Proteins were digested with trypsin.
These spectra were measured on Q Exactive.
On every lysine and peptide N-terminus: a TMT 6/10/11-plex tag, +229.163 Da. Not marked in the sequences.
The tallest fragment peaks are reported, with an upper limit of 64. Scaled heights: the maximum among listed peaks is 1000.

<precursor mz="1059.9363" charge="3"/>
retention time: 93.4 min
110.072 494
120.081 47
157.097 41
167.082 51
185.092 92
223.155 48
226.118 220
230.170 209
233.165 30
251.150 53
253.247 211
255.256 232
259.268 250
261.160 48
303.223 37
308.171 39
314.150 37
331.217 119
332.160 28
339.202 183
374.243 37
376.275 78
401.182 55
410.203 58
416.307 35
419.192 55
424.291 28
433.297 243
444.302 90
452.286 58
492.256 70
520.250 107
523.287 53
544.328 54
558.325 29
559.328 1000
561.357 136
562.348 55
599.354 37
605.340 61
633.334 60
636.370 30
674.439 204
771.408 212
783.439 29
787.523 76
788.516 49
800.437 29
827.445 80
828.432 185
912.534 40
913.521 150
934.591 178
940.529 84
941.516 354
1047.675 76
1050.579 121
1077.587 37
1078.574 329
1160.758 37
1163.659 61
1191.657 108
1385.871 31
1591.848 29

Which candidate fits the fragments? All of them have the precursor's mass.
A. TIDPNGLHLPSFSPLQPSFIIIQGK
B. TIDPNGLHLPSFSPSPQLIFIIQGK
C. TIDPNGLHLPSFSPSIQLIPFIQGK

B, that is, TIDPNGLHLPSFSPSPQLIFIIQGK. How many b and y ions does each candidate match? 12 for A, 15 for B and 11 for C.

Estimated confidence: confident, 99%
Peak annotations:
m/z 376.28: y1
m/z 433.30: y2
m/z 561.36: y3
m/z 674.44: y4
m/z 787.52: y5
m/z 934.59: y6
m/z 1047.68: y7
m/z 1160.76: y8
m/z 1385.87: y10
m/z 331.22: b1
m/z 444.30: b2
m/z 559.33: b3
m/z 827.45: b6
m/z 940.53: b7
m/z 1077.59: b8
m/z 544.33: y3-NH3
m/z 303.22: a1
m/z 416.31: a2
m/z 912.53: a7
m/z 157.10: PS-CO internal
m/z 167.08: PS-H2O internal
m/z 185.09: PS internal
m/z 223.16: LH-CO internal
m/z 226.12: PQ internal
m/z 233.17: IF-CO internal
m/z 251.15: LH internal
m/z 261.16: IF internal
m/z 308.17: GLH internal
m/z 314.15: PSF-H2O internal
m/z 332.16: PSF internal
m/z 339.20: PQL internal
m/z 374.24: LIF internal
m/z 410.20: PSPQ internal
m/z 419.19: PSFS internal
m/z 452.29: PQLI internal
m/z 523.29: PSPQL internal
m/z 599.35: PQLIF internal
m/z 636.37: PSPQLI internal
m/z 110.07: Imm-H
m/z 120.08: Imm-F
m/z 230.17: whole tag